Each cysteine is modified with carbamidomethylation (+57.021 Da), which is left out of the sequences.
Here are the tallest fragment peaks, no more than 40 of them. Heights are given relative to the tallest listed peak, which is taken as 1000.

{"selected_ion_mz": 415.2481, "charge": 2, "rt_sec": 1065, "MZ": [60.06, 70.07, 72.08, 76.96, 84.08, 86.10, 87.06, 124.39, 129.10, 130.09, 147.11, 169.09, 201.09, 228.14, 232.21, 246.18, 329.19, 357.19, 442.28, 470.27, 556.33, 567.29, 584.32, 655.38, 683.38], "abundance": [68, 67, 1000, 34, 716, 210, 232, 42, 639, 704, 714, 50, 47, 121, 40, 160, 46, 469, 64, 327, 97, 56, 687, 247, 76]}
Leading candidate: RAELNVK (medium)
Identified fragments: 72.08 [imm V], 84.08 [imm K-NH3], 86.10 [imm L/I], 87.06 [imm N], 129.10 [y1-H2O], 130.09 [y1-NH3], 147.11 [y1], 201.09 [internal AE], 246.18 [y2], 357.19 [b3], 442.28 [a4], 470.27 [b4], 567.29 [b5-NH3], 584.32 [b5], 655.38 [y6-H2O], 683.38 [b6]

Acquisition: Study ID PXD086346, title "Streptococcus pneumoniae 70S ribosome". The sample under study is from Streptococcus pneumoniae TIGR4. Sample conditions: strain: TIGR4; material: purified 70S ribosome; genotype: wild type; extract: in-gel trypsin digest, three gel slices. Peptides were generated by digestion with trypsin. Source instrument: Q Exactive HF.